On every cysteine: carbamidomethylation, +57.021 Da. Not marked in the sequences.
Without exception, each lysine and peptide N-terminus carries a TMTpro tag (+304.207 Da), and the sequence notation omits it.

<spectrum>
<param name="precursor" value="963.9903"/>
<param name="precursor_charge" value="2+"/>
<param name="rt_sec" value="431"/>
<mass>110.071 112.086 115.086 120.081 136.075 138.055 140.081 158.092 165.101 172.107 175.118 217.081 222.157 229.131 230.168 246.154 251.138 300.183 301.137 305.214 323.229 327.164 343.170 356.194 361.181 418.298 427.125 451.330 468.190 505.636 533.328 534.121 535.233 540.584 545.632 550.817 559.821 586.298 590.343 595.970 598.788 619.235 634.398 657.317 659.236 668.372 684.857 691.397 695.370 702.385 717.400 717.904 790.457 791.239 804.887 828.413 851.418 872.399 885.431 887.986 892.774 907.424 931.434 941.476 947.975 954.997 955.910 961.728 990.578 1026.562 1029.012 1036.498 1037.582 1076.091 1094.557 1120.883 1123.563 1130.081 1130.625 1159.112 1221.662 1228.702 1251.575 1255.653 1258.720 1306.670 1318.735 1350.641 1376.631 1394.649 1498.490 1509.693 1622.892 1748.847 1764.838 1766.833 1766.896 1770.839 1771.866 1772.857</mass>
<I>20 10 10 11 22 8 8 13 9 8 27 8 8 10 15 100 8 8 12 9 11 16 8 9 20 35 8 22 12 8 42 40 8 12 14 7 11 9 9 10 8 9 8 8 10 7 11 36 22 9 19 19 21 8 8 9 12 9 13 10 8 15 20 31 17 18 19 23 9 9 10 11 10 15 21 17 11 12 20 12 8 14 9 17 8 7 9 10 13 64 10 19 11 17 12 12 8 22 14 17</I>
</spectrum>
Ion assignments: 112.09: Imm-R-NH3, 158.09: y1-NH3+, 175.12: y1+, 229.13: y2-NH3+, 246.15: y2+, 305.21: whole tag, 343.17: y3-H2O+, 361.18: y3+, 418.30: b1+, 533.33: b2+, 590.34: b3+, 691.40: b4+, 790.46: b5+, 907.42: y8+, 1376.63: y13-H2O+, 1394.65: y13+, 1509.69: y14+
Peptide: IN[Deamidated]GTVTENMSLTDAR
Confidence: 0.99
Elemental formula: C73[13C]7H136N20[15N]2O30S
Calculated mass: 1925.9689 Da
Precursor mass error: -1.5 ppm
Cleavages seen: 9 of 14
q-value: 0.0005

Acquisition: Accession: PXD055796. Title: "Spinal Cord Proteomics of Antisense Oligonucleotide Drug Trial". The sample material stems from Homo sapiens. Peptides were produced with trypsin as the protease. Spectra were acquired by HCD fragmentation; the instrument was Orbitrap Astral.